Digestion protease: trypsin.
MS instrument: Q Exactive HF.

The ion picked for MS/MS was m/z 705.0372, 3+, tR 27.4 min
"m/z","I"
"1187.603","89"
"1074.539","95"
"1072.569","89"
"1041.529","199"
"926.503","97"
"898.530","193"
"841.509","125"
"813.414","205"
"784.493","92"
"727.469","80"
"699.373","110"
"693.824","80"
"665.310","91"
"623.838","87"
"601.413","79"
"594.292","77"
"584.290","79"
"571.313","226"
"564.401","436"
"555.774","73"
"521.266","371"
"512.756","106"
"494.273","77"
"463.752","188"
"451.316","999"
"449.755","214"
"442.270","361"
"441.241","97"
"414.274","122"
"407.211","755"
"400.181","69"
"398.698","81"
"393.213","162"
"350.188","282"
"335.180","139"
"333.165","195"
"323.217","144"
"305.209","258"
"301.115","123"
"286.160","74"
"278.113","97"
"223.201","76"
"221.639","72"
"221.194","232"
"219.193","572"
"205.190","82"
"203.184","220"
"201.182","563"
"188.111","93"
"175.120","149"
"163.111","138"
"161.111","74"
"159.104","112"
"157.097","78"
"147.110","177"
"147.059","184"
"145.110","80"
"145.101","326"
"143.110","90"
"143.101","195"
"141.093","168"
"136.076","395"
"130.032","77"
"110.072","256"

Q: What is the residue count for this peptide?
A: 13 amino acid residues.

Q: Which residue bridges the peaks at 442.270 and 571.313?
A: The difference is 129.043, which corresponds to glutamate (E), residue mass 129.043.

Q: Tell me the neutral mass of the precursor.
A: M = (m/z − 1.00728) × 3 = 2112.090 Da.

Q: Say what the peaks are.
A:
- imm(H), 110.072
- imm(Y), 136.076
- b1++, 221.639
- internal-GGY, 278.113
- b2++, 286.160
- tag ion, 305.209
- b3++, 350.188
- b4-NH3++, 398.698
- b4++, 407.211
- a1, 414.274
- b1, 442.270
- y1, 451.316
- b5++, 463.752
- b6-NH3++, 512.756
- b6++, 521.266
- y2, 564.401
- b2, 571.313
- b9++, 665.310
- b10++, 693.824
- b3, 699.373
- y3, 727.469
- y4, 784.493
- b4, 813.414
- y5, 841.509
- y6, 898.530
- b5, 926.503
- b6, 1041.529
- y7, 1072.569
- y8, 1187.603

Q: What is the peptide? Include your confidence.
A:
#1 (itraq8)-HEQNIDC(pam)GGGYLK(itraq8), probability 90%

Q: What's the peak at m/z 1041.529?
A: m/z 1041.529 is assigned as b6, that is, the first 6 residues (HEQNID), charge 1+.

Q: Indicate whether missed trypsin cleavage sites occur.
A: No missed cleavages.

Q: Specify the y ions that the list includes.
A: y1, y2, y3, y4, y5, y6, y7 and y8.